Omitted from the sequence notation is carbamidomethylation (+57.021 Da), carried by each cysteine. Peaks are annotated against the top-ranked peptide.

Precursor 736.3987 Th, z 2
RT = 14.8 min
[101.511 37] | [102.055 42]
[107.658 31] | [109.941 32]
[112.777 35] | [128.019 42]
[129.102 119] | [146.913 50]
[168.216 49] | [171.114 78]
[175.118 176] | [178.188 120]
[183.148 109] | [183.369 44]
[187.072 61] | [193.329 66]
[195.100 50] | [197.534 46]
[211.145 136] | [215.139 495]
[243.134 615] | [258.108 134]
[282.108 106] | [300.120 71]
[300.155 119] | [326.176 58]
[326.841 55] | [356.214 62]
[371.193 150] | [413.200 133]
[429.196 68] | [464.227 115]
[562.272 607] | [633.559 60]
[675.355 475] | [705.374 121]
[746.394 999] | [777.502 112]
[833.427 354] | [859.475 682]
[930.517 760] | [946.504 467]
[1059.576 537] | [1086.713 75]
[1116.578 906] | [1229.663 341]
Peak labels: 175.118: y1, 562.272: y5, 675.355: y6, 746.394: y7, 859.475: y8, 930.517: y9, 1116.578: y11, 1229.663: y12, 243.134: b2, 356.214: b3, 215.139: a2, 171.114: internal LG, 187.072: internal GE, 258.108: internal GEA, 300.155: internal ELG, 371.193: internal LGEA, 429.196: internal ELGE, 102.055: Imm-E
Possible identities:
1) LELGEALALGSGWR	99%
Molecular formula: C66H106N18O20
Calculated mass: 1470.7831 Da
Mass error: -0.2 ppm
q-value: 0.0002

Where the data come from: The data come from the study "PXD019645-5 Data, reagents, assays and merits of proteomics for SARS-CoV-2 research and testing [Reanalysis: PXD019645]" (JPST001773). Proteins were proteolysed with trypsin. MS/MS acquired on Orbitrap Fusion Lumos.